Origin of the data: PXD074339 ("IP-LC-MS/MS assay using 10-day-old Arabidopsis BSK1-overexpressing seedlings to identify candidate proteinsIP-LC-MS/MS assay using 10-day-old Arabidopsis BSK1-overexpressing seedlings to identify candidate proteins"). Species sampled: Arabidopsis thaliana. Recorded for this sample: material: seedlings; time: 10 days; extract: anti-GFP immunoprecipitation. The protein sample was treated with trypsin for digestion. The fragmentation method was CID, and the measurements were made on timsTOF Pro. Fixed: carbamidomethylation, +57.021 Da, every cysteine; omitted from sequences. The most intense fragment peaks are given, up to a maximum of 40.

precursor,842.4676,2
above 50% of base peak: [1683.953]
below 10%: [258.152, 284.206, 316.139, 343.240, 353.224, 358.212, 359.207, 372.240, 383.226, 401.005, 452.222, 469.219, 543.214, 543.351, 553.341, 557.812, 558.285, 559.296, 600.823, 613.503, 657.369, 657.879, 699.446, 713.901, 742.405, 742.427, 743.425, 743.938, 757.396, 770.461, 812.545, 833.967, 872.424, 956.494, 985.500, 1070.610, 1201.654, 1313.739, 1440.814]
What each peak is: 258.152 b3 | 353.224 b4-H2O | 358.212 y3 | 553.341 b6-H2O | 558.285 y5 | 600.823 y11²⁺ | 657.369 y12²⁺ | 699.446 b7 | 713.901 y13²⁺ | 742.405 y14²⁺ | 757.396 y7 | 812.545 b8 | 833.967 prec-NH3²⁺ | 872.424 y8 | 985.500 y9 | 1313.739 y12
Proposed sequence: TVGIISKIDQAAENPK
Confidence: 0.99
Chemical formula: C73H126N20O25
Mass error: +0.2 ppm
Share of listed intensity explained: 27%
Cleavages seen: 9 of 15
Measured neutral mass: 1682.921 Da